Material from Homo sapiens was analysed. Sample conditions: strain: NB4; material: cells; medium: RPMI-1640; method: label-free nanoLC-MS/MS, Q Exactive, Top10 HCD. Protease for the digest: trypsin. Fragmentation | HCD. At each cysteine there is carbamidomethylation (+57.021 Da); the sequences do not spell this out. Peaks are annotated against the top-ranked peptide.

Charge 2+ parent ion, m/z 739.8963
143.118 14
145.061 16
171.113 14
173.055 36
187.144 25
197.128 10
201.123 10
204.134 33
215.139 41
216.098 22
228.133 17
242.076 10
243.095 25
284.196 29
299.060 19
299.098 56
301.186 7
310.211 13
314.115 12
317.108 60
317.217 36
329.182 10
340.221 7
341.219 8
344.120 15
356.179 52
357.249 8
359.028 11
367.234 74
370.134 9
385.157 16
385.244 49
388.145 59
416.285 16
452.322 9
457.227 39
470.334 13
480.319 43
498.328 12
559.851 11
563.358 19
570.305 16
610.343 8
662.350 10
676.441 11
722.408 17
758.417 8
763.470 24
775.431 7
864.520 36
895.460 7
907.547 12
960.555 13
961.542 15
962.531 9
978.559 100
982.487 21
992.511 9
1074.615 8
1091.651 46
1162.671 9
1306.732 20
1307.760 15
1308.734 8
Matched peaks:
| m/z | ion |
|---|---|
| 143.12 | LG-CO internal |
| 145.06 | a1 |
| 171.11 | LG internal |
| 173.06 | b1 |
| 201.12 | SL internal |
| 204.13 | y2 |
| 216.10 | NT internal |
| 228.13 | IN internal |
| 242.08 | b2-H2O |
| 299.10 | b3-H2O |
| 317.11 | b3 |
| 317.22 | y3 |
| 329.18 | INT internal |
| 370.13 | b4-H2O |
| 388.15 | b4 |
| 416.29 | y4 |
| 563.36 | y5 |
| 676.44 | y6 |
| 763.47 | y7 |
| 864.52 | y8 |
| 960.56 | y9-H2O |
| 961.54 | y9-NH3 |
| 978.56 | y9 |
| 1074.62 | y10-NH3 |
| 1091.65 | y10 |
| 1162.67 | y11 |
| 1306.73 | y13 |
Match: [Carbamyl]-ESGAINTSLFVLGK (confident, 99%)
Modifications: carbamylation on the N-terminus
Matched intensity: 51%
Cleavages seen: 11 of 13
Source protein: Kinesin-like protein KIF22 (KIF22, Q14807)
Protein positions: 293-306
Organism: Homo sapiens
Observed mass: 1477.778 Da
Residues the ladder does not order: S2-G3, G13-K14